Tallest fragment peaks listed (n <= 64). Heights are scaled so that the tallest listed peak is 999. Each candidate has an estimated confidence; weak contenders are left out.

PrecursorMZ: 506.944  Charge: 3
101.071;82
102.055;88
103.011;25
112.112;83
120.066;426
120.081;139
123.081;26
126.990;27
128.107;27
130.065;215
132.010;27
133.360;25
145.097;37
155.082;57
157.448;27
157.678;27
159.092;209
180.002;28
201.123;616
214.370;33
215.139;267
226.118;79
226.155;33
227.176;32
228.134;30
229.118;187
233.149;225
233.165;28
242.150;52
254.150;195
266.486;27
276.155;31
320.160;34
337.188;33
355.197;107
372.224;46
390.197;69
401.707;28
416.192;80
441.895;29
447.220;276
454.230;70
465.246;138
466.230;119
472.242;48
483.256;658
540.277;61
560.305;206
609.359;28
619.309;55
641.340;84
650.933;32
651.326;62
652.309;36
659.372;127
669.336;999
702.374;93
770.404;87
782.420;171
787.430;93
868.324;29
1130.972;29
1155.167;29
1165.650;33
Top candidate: DLATAFIQVLGNEK
ID confidence: very high, 99%
Formula: C68H111N17O22
Theoretical neutral mass: 1517.8090 Da
Matched intensity: 30%
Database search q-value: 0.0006
Observed mass: 1517.810 Da
Stretches of unproven order: D1-L2, A3-A5, E13-K14
Ions assigned: y2 276.16, y3 390.20, y4 447.22, y5 560.31, y6 659.37, y7 787.43, b2 229.12, b5 472.24, b6 619.31, y7-17 770.40, b5-18 454.23, a2 201.12, int TAF 320.16, imm. Q 101.07, imm. E 102.06, imm. F 120.08

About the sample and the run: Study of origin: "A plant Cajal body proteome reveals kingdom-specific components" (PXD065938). Taxon: Nicotiana benthamiana. Formaldehyde-fixed leaves; FANS then FAPS of CoilinA-GFP particles, ultracentrifugation; or TurboID biotin labelling with streptavidin enrichment. SDS-PAGE in-gel digestion, C18 StageTips; nanoLC-MS/MS on Exploris 480 (top20 HCD) or Q Exactive HF (top7). The sample: material: leaf; extract: streptavidin-enriched biotinylated proteins; treatment: biotin labelling; method: Q Exactive HF, top7; pooled peak list. Digestion enzyme: trypsin. Peaks come from MaxQuant's processed lists, in which most multiply charged fragments are given as 1+.